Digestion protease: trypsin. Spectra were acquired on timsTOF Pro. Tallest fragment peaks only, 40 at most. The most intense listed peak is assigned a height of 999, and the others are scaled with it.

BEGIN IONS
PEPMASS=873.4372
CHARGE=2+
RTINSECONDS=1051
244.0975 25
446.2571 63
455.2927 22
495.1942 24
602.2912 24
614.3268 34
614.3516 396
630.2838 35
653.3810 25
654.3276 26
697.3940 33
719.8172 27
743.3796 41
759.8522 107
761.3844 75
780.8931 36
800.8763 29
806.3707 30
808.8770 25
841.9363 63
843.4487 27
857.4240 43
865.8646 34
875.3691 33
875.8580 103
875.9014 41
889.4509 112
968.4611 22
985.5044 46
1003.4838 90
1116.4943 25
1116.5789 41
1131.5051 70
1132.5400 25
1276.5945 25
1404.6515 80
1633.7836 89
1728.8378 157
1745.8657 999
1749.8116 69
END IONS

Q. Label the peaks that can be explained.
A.
446.2571	y4
614.3516	y6
761.3844	y7
889.4509	y8
1003.4838	y9
1116.5789	y10
1276.5945	y11
1404.6515	y12
630.2838	b5
743.3796	b6
857.4240	b7
968.4611	b8-NH3
602.2912	a5

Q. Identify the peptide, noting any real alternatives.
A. {"IIDQC[+57.0215]LNQM[+15.9949]PAGEIK": 0.99}

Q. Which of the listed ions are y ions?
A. y4, y6, y7, y8, y9, y10, y11 and y12.

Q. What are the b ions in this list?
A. b5, b6 and b7.

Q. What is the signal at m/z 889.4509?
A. You are looking at y8 at m/z 889.4509, which corresponds to the last 8 residues (QMPAGEIK), charge 1+.